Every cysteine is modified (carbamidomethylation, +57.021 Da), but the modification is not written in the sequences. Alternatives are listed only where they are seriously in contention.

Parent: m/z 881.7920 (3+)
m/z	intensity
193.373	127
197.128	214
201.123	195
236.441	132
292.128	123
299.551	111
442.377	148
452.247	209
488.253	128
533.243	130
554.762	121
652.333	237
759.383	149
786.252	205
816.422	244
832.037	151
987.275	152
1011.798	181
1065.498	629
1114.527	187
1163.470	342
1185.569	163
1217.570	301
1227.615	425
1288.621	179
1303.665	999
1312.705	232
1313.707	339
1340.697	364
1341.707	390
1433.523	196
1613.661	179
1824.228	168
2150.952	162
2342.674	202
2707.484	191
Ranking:
1. LEQRPNSMTGLIPVYQADSSAPIR, tentative
Measured neutral mass: 2642.354 Da
Annotated peaks: 488.253 [internal-PVYQ] | 652.333 [y12 2+] | 816.422 [y8] | 1114.527 [b10] | 1227.615 [b11] | 1303.665 [y12] | 1312.705 [a12] | 1313.707 [a12 isotope] | 1340.697 [b12] | 1341.707 [b12 isotope]

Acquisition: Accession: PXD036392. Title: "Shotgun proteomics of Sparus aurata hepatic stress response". Sampled organism(s): Sparus aurata. Peptides were generated by digestion with trypsin. Data acquired on Q Exactive.